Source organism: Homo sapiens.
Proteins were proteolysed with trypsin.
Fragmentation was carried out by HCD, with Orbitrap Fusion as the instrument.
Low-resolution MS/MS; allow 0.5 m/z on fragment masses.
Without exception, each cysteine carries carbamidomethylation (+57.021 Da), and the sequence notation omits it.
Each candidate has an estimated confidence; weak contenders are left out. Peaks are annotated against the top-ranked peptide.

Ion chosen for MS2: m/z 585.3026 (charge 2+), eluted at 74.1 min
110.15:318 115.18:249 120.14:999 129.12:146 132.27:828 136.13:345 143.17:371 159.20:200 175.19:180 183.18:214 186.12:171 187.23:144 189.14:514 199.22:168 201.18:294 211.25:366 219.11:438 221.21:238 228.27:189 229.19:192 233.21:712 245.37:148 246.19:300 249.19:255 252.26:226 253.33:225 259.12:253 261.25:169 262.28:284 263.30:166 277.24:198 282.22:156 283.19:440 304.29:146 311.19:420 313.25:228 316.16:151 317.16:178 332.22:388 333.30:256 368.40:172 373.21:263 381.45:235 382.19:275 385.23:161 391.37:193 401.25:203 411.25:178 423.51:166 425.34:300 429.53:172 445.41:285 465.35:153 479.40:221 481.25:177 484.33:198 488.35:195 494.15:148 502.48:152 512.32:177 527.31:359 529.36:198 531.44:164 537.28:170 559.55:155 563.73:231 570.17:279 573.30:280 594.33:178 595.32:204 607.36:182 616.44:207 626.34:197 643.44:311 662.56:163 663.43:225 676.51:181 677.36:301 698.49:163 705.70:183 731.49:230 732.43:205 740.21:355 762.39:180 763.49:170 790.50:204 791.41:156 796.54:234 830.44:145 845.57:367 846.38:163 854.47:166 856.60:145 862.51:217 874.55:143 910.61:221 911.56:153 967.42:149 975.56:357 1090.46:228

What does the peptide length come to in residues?
Residue count: 11.

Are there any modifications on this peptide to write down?
No, none to report.

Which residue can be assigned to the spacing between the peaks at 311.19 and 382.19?
The gap equals 71.00 and corresponds to alanine (A), which has a residue mass of 71.04.

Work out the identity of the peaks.
  132.27 y1
  189.14 y2
  246.19 y3
  317.16 y4
  527.31 y6
  311.19 b2
  382.19 b3
  529.36 b4
  643.44 b5
  626.34 b5-NH3
  283.19 a2
  136.13 imm(Y)

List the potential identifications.
FYAFNPLAGGL
Assignment confidence: 99%

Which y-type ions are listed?
y1, y2, y3, y4 and y6.

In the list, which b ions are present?
b2, b3, b4 and b5.

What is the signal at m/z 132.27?
The m/z 132.27 peak is y1, meaning the last residue (L), charge 1+.